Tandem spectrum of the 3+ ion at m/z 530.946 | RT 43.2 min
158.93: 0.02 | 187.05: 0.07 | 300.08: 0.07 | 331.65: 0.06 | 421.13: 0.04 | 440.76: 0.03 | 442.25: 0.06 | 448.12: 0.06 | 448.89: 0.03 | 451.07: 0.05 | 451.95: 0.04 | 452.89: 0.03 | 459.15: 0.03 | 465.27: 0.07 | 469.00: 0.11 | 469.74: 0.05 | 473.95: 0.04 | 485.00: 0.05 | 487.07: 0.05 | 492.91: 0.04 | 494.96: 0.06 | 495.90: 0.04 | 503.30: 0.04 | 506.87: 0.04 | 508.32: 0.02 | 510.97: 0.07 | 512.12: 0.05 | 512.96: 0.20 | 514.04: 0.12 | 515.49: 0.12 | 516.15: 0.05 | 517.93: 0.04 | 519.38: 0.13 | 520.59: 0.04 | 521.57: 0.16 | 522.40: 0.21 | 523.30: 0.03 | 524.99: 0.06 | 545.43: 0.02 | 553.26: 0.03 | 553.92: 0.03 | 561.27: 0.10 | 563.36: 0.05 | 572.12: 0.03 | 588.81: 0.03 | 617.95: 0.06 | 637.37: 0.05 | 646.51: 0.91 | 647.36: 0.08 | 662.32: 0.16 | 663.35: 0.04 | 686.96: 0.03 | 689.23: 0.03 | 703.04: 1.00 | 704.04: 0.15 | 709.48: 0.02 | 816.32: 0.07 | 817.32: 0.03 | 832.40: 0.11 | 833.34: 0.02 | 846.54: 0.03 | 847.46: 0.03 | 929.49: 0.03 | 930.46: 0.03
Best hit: DALGESDKITLETAK [99%]
Mods: none
Molecular formula: C67H115N17O27
Intensity explained: 52%
Residues whose order the peaks leave open: D1-A2, S6-K8, E12-K15
Assigned peaks:
158.93: 0.02 n/a | 187.05: 0.07 b2 | 300.08: 0.07 b3 | 331.65: 0.06 n/a | 421.13: 0.04 n/a | 440.76: 0.03 n/a | 442.25: 0.06 n/a | 448.12: 0.06 y4 | 448.89: 0.03 n/a | 451.07: 0.05 n/a | 451.95: 0.04 n/a | 452.89: 0.03 n/a | 459.15: 0.03 n/a | 465.27: 0.07 b9 2+ | 469.00: 0.11 y13 3+ | 469.74: 0.05 n/a | 473.95: 0.04 n/a | 485.00: 0.05 n/a | 487.07: 0.05 n/a | 492.91: 0.04 n/a | 494.96: 0.06 n/a | 495.90: 0.04 n/a | 503.30: 0.04 n/a | 506.87: 0.04 n/a | 508.32: 0.02 n/a | 510.97: 0.07 n/a | 512.12: 0.05 n/a | 512.96: 0.20 n/a | 514.04: 0.12 n/a | 515.49: 0.12 b10 2+ | 516.15: 0.05 n/a | 517.93: 0.04 n/a | 519.38: 0.13 n/a | 520.59: 0.04 n/a | 521.57: 0.16 n/a | 522.40: 0.21 n/a | 523.30: 0.03 n/a | 524.99: 0.06 n/a | 545.43: 0.02 n/a | 553.26: 0.03 y10 2+ | 553.92: 0.03 n/a | 561.27: 0.10 y5 | 563.36: 0.05 n/a | 572.12: 0.03 n/a | 588.81: 0.03 n/a | 617.95: 0.06 y11 2+ | 637.37: 0.05 n/a | 646.51: 0.91 y12 2+ | 647.36: 0.08 n/a | 662.32: 0.16 y6 | 663.35: 0.04 y6 isotope | 686.96: 0.03 n/a | 689.23: 0.03 n/a | 703.04: 1.00 y13 2+ | 704.04: 0.15 n/a | 709.48: 0.02 n/a | 816.32: 0.07 b8 | 817.32: 0.03 b8 isotope | 832.40: 0.11 n/a | 833.34: 0.02 n/a | 846.54: 0.03 n/a | 847.46: 0.03 n/a | 929.49: 0.03 b9 | 930.46: 0.03 n/a

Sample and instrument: Protease for the digest: trypsin. Fragmented by CID. Expect fragment mass errors of up to 0.5 m/z.